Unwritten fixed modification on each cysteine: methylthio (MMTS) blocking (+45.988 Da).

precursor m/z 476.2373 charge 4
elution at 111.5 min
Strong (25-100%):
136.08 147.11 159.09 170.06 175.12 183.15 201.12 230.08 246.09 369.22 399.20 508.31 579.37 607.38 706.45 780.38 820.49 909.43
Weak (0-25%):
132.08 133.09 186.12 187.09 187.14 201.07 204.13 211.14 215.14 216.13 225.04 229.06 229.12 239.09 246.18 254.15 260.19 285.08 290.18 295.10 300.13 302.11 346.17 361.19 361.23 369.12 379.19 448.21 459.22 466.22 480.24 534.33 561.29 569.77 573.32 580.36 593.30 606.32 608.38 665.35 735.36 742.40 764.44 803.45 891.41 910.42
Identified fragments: 136.08: imm. Y, 147.11: y1+, 159.09: imm. W, 186.12: y2-H2O+, 204.13: y2+, 216.13: b2+, 361.19: b3-H2O+, 379.19: b3+, 448.21: b4-H2O+, 466.22: b4+, 480.24: y4+, 561.29: b5-H2O+, 665.35: y6+, 780.38: y7+, 891.41: y8-H2O+, 909.43: y8+
Call: SKYSIWDIEDGKFEGK, probability 0.99
Mods: none
Calculated monoisotopic mass: 1900.9207 Da
Error: -0.3 ppm
Bonds covered: 9 of 15
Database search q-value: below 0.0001
Source protein: Signal peptidase complex subunit 3 (SPC3, Q12133)
Neutral mass: 1900.920 Da
Order not shown by the fragments: S1-K2, I5-I8, G11-K12, F13-E14

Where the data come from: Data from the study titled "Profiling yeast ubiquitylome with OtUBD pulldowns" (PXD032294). The sample originates from Saccharomyces cerevisiae. Experimental condition: material: whole cell lysate, affinity pulldown eluate; medium: YPD; time: mid-exponential phase. Digested with trypsin. Measurements were performed with Q Exactive as the instrument.